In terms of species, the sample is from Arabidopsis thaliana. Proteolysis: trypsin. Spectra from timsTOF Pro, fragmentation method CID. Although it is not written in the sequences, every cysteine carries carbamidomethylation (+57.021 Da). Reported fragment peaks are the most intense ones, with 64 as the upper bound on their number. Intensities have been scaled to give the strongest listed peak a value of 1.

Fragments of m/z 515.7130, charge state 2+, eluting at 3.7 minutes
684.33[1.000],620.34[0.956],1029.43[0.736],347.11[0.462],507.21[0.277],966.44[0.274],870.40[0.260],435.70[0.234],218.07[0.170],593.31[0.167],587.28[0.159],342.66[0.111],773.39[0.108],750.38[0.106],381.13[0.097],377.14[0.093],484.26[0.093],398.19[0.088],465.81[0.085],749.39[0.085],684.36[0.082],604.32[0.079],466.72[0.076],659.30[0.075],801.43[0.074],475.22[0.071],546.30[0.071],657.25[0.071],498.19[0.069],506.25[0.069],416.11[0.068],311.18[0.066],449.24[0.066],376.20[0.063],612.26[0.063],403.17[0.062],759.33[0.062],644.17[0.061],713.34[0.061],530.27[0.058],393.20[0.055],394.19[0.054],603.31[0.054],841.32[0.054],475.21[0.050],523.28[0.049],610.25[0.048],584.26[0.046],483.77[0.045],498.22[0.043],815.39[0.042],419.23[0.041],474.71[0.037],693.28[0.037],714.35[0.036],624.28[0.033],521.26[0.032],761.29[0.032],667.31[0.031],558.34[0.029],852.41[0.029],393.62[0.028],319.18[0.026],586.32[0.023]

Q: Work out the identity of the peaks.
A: 393.20 is y3 +M[Oxidation]AR | 587.28 is y5 +GH | 684.33 is y6 +P | 342.66 is y6++ | 870.40 is y8 +GE | 435.70 is y8++ | 347.11 is b3 +CGE | 523.28 is y5-CH4SO | 620.34 is y6-CH4SO | 667.31 is y6-NH3 | 398.19 is y7-H2O++ | 507.21 is p-NH3++

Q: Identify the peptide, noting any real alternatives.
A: CGEPGHM[Oxidation]AR 0.98

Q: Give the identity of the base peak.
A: m/z 684.33 is assigned as y6, that is, the last 6 residues (PGHMAR), charge 1+.

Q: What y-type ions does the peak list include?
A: y3, y5, y6 and y8.

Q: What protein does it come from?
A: Cold shock protein 2 (CSP2, Q41188), residues 134 to 142; it is shared, with other genes numbering 2.

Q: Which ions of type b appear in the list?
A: b3.